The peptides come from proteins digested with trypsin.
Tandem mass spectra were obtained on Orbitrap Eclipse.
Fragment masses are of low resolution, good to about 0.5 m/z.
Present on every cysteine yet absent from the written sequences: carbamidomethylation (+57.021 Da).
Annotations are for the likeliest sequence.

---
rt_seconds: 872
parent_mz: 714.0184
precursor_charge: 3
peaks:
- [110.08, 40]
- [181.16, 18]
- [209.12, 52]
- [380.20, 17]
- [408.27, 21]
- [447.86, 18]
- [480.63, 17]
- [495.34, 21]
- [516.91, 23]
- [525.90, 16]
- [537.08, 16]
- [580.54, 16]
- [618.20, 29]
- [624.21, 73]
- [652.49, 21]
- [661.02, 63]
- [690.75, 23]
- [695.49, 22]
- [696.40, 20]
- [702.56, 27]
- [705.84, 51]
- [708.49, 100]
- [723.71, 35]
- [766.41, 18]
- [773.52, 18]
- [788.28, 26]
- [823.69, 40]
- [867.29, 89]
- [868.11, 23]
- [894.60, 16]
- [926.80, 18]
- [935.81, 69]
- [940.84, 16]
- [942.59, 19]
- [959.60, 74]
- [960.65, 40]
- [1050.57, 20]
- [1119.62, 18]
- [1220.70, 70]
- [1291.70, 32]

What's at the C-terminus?
K, that is, lysine.

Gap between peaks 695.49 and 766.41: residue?
Between the peaks lies a gap of 70.92, matching alanine (A), for which the residue mass is 71.04.

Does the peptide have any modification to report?
No reportable modification.

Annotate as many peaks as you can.
773.52 (y(7)), 959.60 (y(9)), 480.63 (y(9)(2+)), 537.08 (y(10)(2+)), 580.54 (y(11)(2+)), 652.49 (y(13)(2+)), 723.71 (y(15)(2+)), 788.28 (y(16)(2+)), 823.69 (y(17)(2+)), 867.29 (y(18)(2+)), 935.81 (y(19)(2+)), 690.75 (y(21)(3+)), 408.27 (b(4)), 495.34 (b(5)), 695.49 (b(7)), 766.41 (b(8)), 894.60 (b(10)), 447.86 (b(10)(2+)), 940.84 (b(20)(2+)), 942.59 (y(9)-NH3), 926.80 (y(19)-H2O(2+)), 1050.57 (b(12)-H2O), 1220.70 (b(14)-H2O), 380.20 (a(4)), 525.90 (y(16)(3+) or b(12)-H2O(2+)), 624.21 (y(12)(2+) or y(19)(3+)), 708.49 (precursor-H2O(3+)), 110.08 (immonium H), 960.65 (y(9)+i)

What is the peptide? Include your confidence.
1) AAQHSAEAAGSSLGESRPATNK (very high, 99%)

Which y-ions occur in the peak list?
y7, y9, y10, y11, y13, y15, y16, y17, y18, y19 and y21.

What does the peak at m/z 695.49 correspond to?
m/z: 695.49 | Ion: b(7) | Description: the first 7 residues (AAQHSAE), charge 1+

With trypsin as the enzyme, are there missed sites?
No, none.

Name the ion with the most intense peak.
The signal at m/z 708.49 corresponds to precursor-H2O(3+), namely the whole peptide after loss of water.